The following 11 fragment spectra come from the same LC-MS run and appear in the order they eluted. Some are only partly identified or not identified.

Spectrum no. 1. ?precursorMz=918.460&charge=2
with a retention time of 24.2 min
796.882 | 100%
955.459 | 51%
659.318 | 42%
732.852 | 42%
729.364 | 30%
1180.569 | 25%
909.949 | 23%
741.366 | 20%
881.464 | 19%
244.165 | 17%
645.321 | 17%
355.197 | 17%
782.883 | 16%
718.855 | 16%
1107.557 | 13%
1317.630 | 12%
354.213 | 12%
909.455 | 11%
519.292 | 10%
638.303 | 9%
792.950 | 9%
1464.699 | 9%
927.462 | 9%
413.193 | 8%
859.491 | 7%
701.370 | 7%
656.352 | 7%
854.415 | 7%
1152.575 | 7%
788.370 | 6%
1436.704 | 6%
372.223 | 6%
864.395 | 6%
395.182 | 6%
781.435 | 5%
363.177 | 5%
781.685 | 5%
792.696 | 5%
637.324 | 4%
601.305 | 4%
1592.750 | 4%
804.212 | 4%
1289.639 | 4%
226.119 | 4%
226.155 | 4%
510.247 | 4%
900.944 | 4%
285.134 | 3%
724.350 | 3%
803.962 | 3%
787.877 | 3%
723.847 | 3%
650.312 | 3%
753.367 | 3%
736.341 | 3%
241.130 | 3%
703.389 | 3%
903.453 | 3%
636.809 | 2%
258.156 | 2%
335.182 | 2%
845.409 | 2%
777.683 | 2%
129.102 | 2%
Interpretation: SR(me)GAGSAQPEPQHFQPK
Conf.: 0.90
Mods: methylation on R2
Matched intensity: 81%
Residues the ladder does not order: S1-R2, G3-A7, P9-E10, P11-Q12
Ions assigned:
| m/z | ion |
|---|---|
| 129.10 | y1-H2O |
| 226.12 | internal-QP |
| 226.16 | y2-H2O |
| 241.13 | b2-NH3 |
| 244.17 | y2 |
| 258.16 | b2 |
| 285.13 | internal-HF |
| 354.21 | y3-H2O |
| 355.20 | y3-NH3 |
| 363.18 | internal-PQH |
| 372.22 | y3 |
| 413.19 | internal-QHF |
| 510.25 | internal-PQHF |
| 519.29 | y4 |
| 601.31 | b7 |
| 638.30 | internal-PQHFQ |
| 645.32 | y11-NH3^2+ |
| 650.31 | b13-H2O^2+ |
| 656.35 | y5 |
| 659.32 | b13^2+ |
| 701.37 | a8 |
| 723.85 | b14-H2O^2+ |
| 724.35 | b14-H2O^2+ M+1 |
| 729.36 | b8 |
| 732.85 | b14^2+ |
| 736.34 | internal-PEPQHF |
| 787.88 | b15-H2O^2+ |
| 788.37 | b15-NH3^2+ |
| 796.88 | b15^2+ |
| 845.41 | b16^2+ |
| 881.46 | y7 |
| 909.46 | p-H2O^2+ |
| 909.95 | p-NH3^2+ |
| 927.46 | a10 |
| 955.46 | b10 |
| 1107.56 | y9 |
| 1152.58 | a12 |
| 1180.57 | b12 |
| 1289.64 | y11-NH3 |
| 1317.63 | b13 |
| 1436.70 | a14 |
| 1464.70 | b14 |
| 1592.75 | b15 |

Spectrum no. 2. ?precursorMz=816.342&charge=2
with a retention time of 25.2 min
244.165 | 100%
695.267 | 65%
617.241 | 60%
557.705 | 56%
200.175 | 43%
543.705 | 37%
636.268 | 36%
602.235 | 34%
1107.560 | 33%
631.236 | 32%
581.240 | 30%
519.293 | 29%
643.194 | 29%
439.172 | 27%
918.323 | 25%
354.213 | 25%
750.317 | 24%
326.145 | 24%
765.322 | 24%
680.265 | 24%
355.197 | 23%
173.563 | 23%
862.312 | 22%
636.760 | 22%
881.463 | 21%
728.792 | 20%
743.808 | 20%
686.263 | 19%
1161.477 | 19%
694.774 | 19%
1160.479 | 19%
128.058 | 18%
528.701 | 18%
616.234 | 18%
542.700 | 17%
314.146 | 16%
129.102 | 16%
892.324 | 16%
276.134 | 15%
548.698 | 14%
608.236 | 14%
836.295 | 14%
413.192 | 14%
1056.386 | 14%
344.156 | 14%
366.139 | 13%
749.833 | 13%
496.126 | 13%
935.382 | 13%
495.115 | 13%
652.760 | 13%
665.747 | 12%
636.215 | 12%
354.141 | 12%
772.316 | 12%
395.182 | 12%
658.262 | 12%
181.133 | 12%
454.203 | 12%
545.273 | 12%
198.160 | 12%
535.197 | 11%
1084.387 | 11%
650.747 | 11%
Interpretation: GAGSAQPEPQHFQPK with an iron(III) ion in place of three protons (+52.911 Da) (unlocalised)
Conf.: 0.40
Could also be: none of these (confidence 0.60)
Ions assigned:
| m/z | ion |
|---|---|
| 129.10 | y1-H2O |
| 244.17 | y2 |
| 326.15 | b5-H2O |
| 344.16 | b5 |
| 354.21 | y3-H2O |
| 355.20 | y3-NH3 |
| 413.19 | internal-QHF |
| 454.20 | b6-H2O |
| 519.29 | y4 |
| 881.46 | y7 |
| 1160.48 | y9 |
| 1161.48 | y9 M+1 |

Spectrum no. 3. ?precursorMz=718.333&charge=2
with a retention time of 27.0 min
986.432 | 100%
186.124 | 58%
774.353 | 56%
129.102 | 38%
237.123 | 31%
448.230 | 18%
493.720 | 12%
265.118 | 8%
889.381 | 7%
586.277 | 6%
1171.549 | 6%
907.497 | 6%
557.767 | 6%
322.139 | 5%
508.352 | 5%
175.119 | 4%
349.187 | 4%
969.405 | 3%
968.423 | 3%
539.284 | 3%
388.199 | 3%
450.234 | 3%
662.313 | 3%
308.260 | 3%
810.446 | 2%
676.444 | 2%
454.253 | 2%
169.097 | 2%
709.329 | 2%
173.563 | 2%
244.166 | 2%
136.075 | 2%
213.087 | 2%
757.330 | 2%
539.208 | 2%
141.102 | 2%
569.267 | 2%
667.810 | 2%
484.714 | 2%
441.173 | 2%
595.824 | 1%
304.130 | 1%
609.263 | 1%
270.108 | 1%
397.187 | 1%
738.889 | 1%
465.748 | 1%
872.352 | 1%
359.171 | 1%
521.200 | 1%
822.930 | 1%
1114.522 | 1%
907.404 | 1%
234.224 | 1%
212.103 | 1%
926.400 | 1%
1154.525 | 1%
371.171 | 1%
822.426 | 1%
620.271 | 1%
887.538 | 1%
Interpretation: TYGKPDGPGDAW(ox)R
Conf.: 0.75
Could also be: none of these (confidence 0.25)
Ions assigned:
| m/z | ion |
|---|---|
| 136.08 | Y immonium |
| 175.12 | y1 |
| 186.12 | internal-GK |
| 212.10 | internal-GPG |
| 213.09 | internal-PD |
| 237.12 | a2 |
| 265.12 | b2 |
| 270.11 | internal-PDG |
| 304.13 | b3-H2O |
| 322.14 | b3 |
| 349.19 | internal-YGK |
| 359.17 | y6^2+ |
| 448.23 | y3 |
| 450.23 | b4 |
| 484.71 | y9-H2O^2+ |
| 493.72 | y9^2+ |
| 539.21 | internal-PDGPGD |
| 557.77 | y10^2+ |
| 586.28 | y11^2+ |
| 662.31 | b6 |
| 667.81 | y12^2+ |
| 709.33 | p-H2O^2+ |
| 757.33 | y7-NH3 |
| 774.35 | y7 |
| 872.35 | y8-NH3 |
| 889.38 | y8 |
| 968.42 | y9-H2O |
| 969.41 | y9-NH3 |
| 986.43 | y9 |
| 1114.52 | y10 |
| 1154.53 | y11-NH3 |
| 1171.55 | y11 |

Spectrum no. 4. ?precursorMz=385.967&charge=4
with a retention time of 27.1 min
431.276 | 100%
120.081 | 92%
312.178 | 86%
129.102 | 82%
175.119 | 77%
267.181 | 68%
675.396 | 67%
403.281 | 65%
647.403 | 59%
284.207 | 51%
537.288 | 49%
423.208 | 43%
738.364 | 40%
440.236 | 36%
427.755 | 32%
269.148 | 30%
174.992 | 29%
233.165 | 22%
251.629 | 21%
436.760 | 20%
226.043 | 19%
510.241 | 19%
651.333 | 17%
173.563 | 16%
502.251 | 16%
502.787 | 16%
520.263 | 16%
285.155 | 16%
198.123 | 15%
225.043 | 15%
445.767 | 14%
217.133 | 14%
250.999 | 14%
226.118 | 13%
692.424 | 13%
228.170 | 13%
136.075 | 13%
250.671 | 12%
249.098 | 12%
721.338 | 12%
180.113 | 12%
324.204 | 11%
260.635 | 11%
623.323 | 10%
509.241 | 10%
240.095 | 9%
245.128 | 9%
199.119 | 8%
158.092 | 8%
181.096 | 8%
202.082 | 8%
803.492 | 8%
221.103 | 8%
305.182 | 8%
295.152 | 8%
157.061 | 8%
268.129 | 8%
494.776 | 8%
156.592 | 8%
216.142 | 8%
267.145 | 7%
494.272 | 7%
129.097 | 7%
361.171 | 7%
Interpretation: LR(me)FPFKSNPQHR
Conf.: 0.90
Mods: methylation on R2
Matched intensity: 70%
Residues the ladder does not order: L1-R2, P4-F5
Ions assigned:
| m/z | ion |
|---|---|
| 120.08 | F immonium |
| 156.59 | y2^2+ |
| 158.09 | y1-NH3 |
| 175.12 | y1 |
| 198.12 | internal-PQ-CO |
| 202.08 | internal-SN |
| 216.14 | b3^2+ |
| 217.13 | internal-FP-CO |
| 226.12 | internal-PQ |
| 245.13 | internal-FP |
| 260.64 | y4-NH3^2+ |
| 267.18 | b2-NH3 |
| 269.15 | y4^2+ |
| 284.21 | b2 |
| 295.15 | y2-NH3 |
| 312.18 | y2 |
| 361.17 | y6-NH3^2+ |
| 403.28 | a3 |
| 423.21 | y3-NH3 |
| 431.28 | b3 |
| 436.76 | b7-H2O^2+ |
| 440.24 | y3 |
| 445.77 | b7^2+ |
| 494.27 | b8-NH3^2+ |
| 494.78 | b8-NH3^2+ M+1 |
| 502.79 | b8^2+ |
| 520.26 | y4-NH3 |
| 537.29 | y4 |
| 647.40 | a5 |
| 651.33 | y5 |
| 675.40 | b5 |
| 721.34 | y6-NH3 |
| 738.36 | y6 |
| 803.49 | b6 |

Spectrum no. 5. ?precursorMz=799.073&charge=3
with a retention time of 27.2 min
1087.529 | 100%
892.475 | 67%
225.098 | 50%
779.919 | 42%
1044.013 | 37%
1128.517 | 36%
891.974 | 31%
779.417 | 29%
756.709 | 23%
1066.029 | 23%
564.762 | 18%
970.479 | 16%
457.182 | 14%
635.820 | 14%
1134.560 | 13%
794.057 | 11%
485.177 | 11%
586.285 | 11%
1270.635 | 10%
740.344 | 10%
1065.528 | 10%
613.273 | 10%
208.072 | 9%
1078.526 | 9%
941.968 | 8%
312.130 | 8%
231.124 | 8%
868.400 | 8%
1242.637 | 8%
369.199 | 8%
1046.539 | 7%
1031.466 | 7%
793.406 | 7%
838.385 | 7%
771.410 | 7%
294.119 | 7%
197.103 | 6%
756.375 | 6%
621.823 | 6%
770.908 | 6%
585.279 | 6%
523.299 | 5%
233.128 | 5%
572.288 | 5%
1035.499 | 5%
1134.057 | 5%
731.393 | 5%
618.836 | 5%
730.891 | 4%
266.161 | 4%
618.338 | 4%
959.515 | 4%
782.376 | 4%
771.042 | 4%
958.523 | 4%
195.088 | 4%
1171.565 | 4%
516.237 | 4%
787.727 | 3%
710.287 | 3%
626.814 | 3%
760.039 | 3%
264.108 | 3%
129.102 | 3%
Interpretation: KHN(-nh3)SYPQPPQPYPAQRPPGPR
Conf.: 0.40
Could also be: none of these (confidence 0.60)
Ions assigned:
| m/z | ion |
|---|---|
| 266.16 | b2 |
| 523.30 | y5 |
| 585.28 | a5 |
| 613.27 | b5 |
| 618.34 | y11^2+ |
| 618.84 | y11^2+ M+1 |
| 730.89 | y13^2+ |
| 731.39 | y13^2+ M+1 |
| 756.38 | y20^3+ |
| 770.91 | y14-NH3^2+ |
| 771.41 | y14-NH3^2+ M+1 |
| 779.42 | y14^2+ |
| 779.92 | y14^2+ M+1 |
| 838.39 | b7 |
| 891.97 | y16^2+ |
| 958.52 | y9-NH3 |
| 1065.53 | y19^2+ |
| 1066.03 | y19^2+ M+1 |
| 1134.06 | y20^2+ |

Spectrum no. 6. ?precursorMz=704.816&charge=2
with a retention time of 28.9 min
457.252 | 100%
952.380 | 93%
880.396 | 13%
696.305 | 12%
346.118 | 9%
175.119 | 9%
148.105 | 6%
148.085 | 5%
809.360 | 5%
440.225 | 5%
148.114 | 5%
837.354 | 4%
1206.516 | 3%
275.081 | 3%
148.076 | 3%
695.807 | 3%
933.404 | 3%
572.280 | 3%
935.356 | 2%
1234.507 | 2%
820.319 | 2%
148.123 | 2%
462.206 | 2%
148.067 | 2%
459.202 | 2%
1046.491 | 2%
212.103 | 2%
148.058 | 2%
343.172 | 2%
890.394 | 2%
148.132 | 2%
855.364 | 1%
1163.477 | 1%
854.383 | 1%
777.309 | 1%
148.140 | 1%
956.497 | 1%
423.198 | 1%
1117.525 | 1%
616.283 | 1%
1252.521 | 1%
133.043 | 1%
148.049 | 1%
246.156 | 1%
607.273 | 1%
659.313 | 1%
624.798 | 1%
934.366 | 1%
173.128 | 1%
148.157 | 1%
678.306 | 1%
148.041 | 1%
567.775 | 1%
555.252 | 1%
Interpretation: C(cam)NAIINEDPNAR plus a sodium ion in place of a proton (+21.982 Da), site not determined
Conf.: 0.90
Ions assigned:
| m/z | ion |
|---|---|
| 133.04 | a1 |
| 175.12 | y1 |
| 212.10 | internal-PN |
| 246.16 | y2 |
| 275.08 | b2 |
| 343.17 | y3-NH3 |
| 346.12 | b3 |
| 440.23 | y4-NH3 |
| 457.25 | y4 |
| 459.20 | b4 |
| 567.78 | y10^2+ |
| 572.28 | b5 |
| 616.28 | y11-NH3^2+ |
| 624.80 | y11^2+ |
| 695.81 | p-H2O^2+ |
| 696.31 | p-NH3^2+ |
| 809.36 | a7 |
| 820.32 | b7-NH3 |
| 837.35 | b7 |
| 933.40 | y8-NH3 |
| 934.37 | b8-H2O |
| 935.36 | b8-NH3 |
| 952.38 | b8 |
| 1046.49 | y9-NH3 |
| 1117.53 | y10-NH3 |
| 1163.48 | b10 |
| 1206.52 | a11 |
| 1234.51 | b11 |

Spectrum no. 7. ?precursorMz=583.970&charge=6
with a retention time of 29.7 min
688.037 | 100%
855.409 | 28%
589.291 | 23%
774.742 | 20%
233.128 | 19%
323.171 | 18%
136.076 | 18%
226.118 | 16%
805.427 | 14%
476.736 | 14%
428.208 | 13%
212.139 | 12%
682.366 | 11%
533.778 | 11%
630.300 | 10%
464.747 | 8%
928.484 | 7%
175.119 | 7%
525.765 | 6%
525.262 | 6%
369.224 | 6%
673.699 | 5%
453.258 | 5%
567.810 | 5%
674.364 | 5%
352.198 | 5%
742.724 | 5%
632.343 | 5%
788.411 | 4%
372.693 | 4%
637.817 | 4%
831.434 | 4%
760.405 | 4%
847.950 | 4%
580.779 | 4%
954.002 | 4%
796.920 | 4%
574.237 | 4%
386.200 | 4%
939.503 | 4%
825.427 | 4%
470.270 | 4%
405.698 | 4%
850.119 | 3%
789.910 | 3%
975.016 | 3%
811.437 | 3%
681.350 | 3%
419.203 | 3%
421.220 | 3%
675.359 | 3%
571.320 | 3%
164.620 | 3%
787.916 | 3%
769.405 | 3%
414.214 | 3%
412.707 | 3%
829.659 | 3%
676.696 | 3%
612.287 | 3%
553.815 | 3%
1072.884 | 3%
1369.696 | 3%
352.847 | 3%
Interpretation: KHNSYPQPPQPYPAQRPPGPR(me)YPPYTTPPR
Conf.: 0.80
Could also be: none of these (confidence 0.20)
Ions assigned:
| m/z | ion |
|---|---|
| 136.08 | Y immonium |
| 175.12 | y1 |
| 226.12 | internal-PQ |
| 323.17 | internal-PQP |
| 352.20 | y3-NH3 |
| 369.22 | y3 |
| 419.20 | b7-H2O^2+ |
| 428.21 | b7^2+ |
| 453.26 | internal-PAQR |
| 464.75 | y8^2+ |
| 470.27 | y4 |
| 476.74 | b8^2+ |
| 525.26 | b9^2+ |
| 525.77 | b9^2+ M+1 |
| 571.32 | y5 |
| 580.78 | b10-NH3^2+ |
| 589.29 | b10^2+ |
| 612.29 | b5-H2O |
| 630.30 | b5 |
| 637.82 | b11^2+ |
| 682.37 | internal-PPGPR(me)Y |
| 688.04 | y18^3+ |
| 774.74 | y20^3+ |
| 788.41 | internal-PR(me)YPPY |
| 796.92 | y14-NH3^2+ |
| 805.43 | y14^2+ |
| 831.43 | y7 |
| 855.41 | b7 |
| 928.48 | y8 |

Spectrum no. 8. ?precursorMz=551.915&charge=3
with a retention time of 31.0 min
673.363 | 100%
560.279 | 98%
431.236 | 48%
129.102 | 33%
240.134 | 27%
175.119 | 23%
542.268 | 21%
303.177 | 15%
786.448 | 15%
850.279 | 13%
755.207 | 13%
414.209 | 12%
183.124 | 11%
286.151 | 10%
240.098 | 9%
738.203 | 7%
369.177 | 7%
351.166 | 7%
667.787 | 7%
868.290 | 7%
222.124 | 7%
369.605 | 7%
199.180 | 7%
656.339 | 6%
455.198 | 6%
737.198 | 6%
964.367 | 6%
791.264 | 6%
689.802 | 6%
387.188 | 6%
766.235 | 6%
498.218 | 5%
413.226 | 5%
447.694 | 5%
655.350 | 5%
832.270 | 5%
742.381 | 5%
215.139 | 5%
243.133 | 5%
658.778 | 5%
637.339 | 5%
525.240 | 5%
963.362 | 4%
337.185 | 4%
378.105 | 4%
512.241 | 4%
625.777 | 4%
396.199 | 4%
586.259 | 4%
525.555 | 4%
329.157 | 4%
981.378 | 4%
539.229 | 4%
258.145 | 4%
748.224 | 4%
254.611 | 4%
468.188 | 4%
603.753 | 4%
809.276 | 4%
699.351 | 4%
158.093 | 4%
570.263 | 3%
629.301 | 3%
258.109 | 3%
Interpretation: EKEEADLLLEQQR with an iron(III) ion in place of three protons (+52.911 Da) (unlocalised)
Conf.: 0.90
Ions assigned:
| m/z | ion |
|---|---|
| 158.09 | y1-NH3 |
| 175.12 | y1 |
| 215.14 | internal-LE-CO |
| 240.10 | internal-EQ-H2O |
| 240.13 | b2-H2O |
| 243.13 | internal-LE |
| 258.11 | internal-EQ |
| 258.15 | b2 |
| 286.15 | y2-NH3 |
| 303.18 | y2 |
| 337.19 | y5^2+ |
| 369.18 | b3-H2O |
| 378.11 | b6^2+ |
| 387.19 | b3 |
| 413.23 | y3-H2O |
| 414.21 | y3-NH3 |
| 431.24 | y3 |
| 542.27 | y4-H2O |
| 560.28 | y4 |
| 655.35 | y5-H2O |
| 656.34 | y5-NH3 |
| 673.36 | y5 |
| 737.20 | b6-H2O |
| 755.21 | b6 |
| 786.45 | y6 |
| 850.28 | b7-H2O |
| 868.29 | b7 |
| 963.36 | b8-H2O |
| 981.38 | b8 |

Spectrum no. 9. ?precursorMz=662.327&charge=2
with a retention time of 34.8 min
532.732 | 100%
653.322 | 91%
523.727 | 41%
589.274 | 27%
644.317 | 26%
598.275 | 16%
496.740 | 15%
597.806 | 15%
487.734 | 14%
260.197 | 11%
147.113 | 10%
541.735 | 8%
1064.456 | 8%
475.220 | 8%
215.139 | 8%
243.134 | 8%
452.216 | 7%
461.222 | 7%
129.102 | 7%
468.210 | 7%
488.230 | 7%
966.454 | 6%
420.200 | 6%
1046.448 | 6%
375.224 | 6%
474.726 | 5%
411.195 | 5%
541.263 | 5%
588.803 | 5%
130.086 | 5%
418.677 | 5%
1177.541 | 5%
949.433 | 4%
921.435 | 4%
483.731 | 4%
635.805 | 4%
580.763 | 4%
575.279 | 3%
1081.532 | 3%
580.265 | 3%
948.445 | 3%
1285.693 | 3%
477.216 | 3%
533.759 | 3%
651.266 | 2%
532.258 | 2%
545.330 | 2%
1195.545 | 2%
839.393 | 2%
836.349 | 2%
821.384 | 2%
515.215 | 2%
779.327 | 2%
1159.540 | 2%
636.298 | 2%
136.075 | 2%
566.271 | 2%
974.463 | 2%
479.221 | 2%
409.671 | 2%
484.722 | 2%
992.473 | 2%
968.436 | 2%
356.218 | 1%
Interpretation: not identified

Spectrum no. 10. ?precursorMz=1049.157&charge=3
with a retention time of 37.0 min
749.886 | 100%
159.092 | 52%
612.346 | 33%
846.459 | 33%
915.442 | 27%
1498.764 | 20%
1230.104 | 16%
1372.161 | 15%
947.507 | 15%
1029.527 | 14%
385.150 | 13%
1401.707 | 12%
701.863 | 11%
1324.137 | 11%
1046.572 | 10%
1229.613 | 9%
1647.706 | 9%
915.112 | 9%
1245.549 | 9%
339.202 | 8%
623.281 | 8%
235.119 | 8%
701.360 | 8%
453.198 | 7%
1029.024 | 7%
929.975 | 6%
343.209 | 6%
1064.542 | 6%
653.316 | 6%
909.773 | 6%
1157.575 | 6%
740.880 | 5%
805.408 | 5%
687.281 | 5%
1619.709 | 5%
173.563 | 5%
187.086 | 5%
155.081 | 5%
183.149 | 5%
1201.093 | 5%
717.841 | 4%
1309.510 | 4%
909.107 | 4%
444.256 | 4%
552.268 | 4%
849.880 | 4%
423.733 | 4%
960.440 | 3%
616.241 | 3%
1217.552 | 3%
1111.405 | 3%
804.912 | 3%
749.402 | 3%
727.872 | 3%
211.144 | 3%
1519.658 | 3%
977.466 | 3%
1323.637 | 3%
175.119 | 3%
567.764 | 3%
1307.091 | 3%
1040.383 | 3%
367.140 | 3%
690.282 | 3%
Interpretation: ESWPGMGSGEAPTPLQPPEEVTPHPATPAR + a sodium ion in place of a proton (+21.982 Da) (site open)
Conf.: 0.90
Ions assigned:
| m/z | ion |
|---|---|
| 155.08 | internal-PG |
| 159.09 | W immonium |
| 175.12 | y1 |
| 183.15 | internal-PL-CO |
| 211.14 | internal-PL |
| 235.12 | internal-PH |
| 339.20 | internal-PLQ |
| 343.21 | y3 |
| 385.15 | b3-H2O |
| 423.73 | y8^2+ |
| 444.26 | y4 |
| 453.20 | internal-PPEE |
| 552.27 | internal-PPEEV |
| 612.35 | y6 |
| 653.32 | internal-PPEEVT |
| 701.36 | y13^2+ |
| 701.86 | y13^2+ M+1 |
| 740.88 | y14-H2O^2+ |
| 749.40 | y7 |
| 749.89 | y14^2+ |
| 804.91 | y15-H2O^2+ |
| 805.41 | y15-NH3^2+ |
| 846.46 | y8 |
| 915.11 | y27^3+ |
| 915.44 | y27^3+ M+1 |
| 947.51 | y9 |
| 1040.38 | b10 |
| 1046.57 | y10 |
| 1111.41 | b11 |
| 1157.58 | y22^2+ |
| 1201.09 | y23^2+ |
| 1229.61 | y24^2+ |
| 1230.10 | y24^2+ M+1 |
| 1307.09 | b25-H2O^2+ |
| 1309.51 | b13 |
| 1323.64 | y26^2+ |
| 1372.16 | y27^2+ |
| 1401.71 | y13 |
| 1498.76 | y14 |
| 1519.66 | b15 |
| 1619.71 | a16 |
| 1647.71 | b16 |

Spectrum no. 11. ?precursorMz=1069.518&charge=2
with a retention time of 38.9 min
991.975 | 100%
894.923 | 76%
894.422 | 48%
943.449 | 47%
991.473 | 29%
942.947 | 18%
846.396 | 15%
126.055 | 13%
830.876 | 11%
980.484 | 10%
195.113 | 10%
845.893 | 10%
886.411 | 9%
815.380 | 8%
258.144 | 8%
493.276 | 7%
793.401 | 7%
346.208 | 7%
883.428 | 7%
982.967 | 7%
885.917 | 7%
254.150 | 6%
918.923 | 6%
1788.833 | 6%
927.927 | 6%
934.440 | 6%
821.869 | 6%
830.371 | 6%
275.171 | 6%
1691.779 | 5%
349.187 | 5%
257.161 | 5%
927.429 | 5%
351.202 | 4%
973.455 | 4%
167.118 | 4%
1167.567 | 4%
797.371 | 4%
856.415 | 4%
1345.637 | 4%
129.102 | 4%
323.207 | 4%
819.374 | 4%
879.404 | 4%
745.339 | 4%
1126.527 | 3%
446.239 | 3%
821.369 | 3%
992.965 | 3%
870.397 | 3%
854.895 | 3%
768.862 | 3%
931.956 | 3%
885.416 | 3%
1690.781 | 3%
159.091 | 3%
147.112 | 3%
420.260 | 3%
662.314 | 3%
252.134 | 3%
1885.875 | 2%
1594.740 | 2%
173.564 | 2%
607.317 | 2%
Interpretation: GVPPPPGPPSEPVDWNFAQK, carrying a sodium ion in place of a proton (+21.982 Da) at an undetermined site
Conf.: 0.90
Ions assigned:
| m/z | ion |
|---|---|
| 129.10 | a2 |
| 147.11 | y1 |
| 159.09 | W immonium |
| 252.13 | internal-PPG |
| 254.15 | b3 |
| 257.16 | y2-H2O |
| 258.14 | y2-NH3 |
| 275.17 | y2 |
| 323.21 | a4 |
| 346.21 | y3 |
| 349.19 | internal-PPPG |
| 351.20 | b4 |
| 446.24 | internal-PPPPG |
| 493.28 | y4 |
| 607.32 | y5 |
| 768.86 | y13^2+ |
| 793.40 | y6 |
| 797.37 | y14^2+ |
| 845.89 | y15^2+ |
| 846.40 | y15^2+ M+1 |
| 885.42 | y16-H2O^2+ |
| 885.92 | y16-H2O^2+ M+1 |
| 886.41 | y16-H2O^2+ M+2 |
| 894.42 | y16^2+ |
| 894.92 | y16^2+ M+1 |
| 934.44 | y17-NH3^2+ |
| 942.95 | y17^2+ |
| 982.97 | y18-NH3^2+ |
| 991.47 | y18^2+ |
| 1345.64 | b14 |
| 1690.78 | y15 |
| 1691.78 | y15 M+1 |

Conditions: The material is from Homo sapiens. Conditions of this sample: material: purified recombinant KIF1C-GFP; treatment: none (KIF1C alone); salt: 500 mM NaCl. Proteins were digested with trypsin. These spectra were measured on Orbitrap Fusion.